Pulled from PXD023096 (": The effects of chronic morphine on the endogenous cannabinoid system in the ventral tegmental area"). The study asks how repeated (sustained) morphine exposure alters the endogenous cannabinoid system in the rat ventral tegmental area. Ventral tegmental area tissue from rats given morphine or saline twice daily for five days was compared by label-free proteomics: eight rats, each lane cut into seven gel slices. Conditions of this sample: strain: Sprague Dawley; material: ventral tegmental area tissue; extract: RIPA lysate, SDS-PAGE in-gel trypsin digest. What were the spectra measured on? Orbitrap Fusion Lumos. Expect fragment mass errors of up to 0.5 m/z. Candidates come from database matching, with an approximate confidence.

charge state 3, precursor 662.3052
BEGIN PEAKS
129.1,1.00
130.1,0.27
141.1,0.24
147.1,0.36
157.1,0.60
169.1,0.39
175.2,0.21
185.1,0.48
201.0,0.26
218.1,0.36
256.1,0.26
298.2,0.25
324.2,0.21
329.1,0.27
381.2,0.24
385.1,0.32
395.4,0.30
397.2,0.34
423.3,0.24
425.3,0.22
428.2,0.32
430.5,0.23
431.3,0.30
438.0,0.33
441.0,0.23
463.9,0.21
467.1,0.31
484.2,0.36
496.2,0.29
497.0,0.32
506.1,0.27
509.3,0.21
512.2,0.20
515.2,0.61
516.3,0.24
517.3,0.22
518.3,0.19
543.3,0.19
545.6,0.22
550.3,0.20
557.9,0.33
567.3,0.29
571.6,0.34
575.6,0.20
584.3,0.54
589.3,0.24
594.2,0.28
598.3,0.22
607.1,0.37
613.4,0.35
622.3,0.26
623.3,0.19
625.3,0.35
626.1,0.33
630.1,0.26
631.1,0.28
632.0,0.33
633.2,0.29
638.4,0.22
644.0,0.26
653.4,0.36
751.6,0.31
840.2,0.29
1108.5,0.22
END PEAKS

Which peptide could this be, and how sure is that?
SPAEVKS[Phospho]PVEAKS[Phospho]PAEAK, 0.98

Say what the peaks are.
y1-H2O at 129.1, y1 at 147.1, a2 at 157.1, b2 at 185.1, y2 at 218.1, b3 at 256.1, y3-H2O at 329.1, b4 at 385.1, b5 at 484.2, y9++ or y10-H3PO4++ at 506.1, y5 at 515.2, y5 isotope at 516.3, y6-H3PO4 at 584.3, y12-H3PO4++ at 638.4, y13++ at 751.6

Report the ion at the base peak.
Assignment for m/z 129.1: y1-H2O, i.e. the last residue (K), charge 1+ after loss of water.

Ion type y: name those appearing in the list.
y1, y2, y5 and y13.